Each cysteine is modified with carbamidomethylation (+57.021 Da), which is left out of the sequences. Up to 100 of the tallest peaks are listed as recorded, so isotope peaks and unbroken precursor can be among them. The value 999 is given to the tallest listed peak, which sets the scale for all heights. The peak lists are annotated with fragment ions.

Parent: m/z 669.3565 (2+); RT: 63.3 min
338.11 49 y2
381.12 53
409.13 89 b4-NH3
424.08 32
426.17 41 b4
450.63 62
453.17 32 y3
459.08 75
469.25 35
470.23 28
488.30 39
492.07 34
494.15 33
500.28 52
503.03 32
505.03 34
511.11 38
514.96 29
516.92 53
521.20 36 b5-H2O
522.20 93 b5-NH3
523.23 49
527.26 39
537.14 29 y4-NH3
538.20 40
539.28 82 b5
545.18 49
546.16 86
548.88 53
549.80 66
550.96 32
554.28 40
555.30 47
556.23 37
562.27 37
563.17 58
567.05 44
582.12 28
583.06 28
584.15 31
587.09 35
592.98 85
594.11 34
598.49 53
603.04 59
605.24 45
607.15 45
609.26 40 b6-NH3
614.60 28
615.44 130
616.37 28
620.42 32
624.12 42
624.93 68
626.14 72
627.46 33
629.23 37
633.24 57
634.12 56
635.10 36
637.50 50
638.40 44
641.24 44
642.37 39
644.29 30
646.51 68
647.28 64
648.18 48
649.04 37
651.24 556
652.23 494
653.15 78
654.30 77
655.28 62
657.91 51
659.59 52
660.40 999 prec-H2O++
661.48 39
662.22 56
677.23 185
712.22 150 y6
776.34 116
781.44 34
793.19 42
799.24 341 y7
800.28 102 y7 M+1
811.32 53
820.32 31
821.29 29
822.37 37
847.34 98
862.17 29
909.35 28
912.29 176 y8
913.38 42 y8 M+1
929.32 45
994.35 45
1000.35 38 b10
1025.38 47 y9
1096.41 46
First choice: QLALISGTTDYR
Conf.: 99%
Explained intensity: 32%
Bond coverage: 6 of 11
Species: Escherichia coli
Residues whose order the peaks leave open: Q1-A3, G7-T9, Y11-R12

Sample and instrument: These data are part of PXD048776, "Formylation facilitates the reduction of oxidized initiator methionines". Species: Escherichia coli. Conditions of this sample: method: C18 nanoLC, Orbitrap Fusion Lumos, positive mode, DDA CID. Proteins were subjected to digestion with trypsin. Precursors were fragmented using CID. The fragment scans are low resolution (about ±0.5 m/z).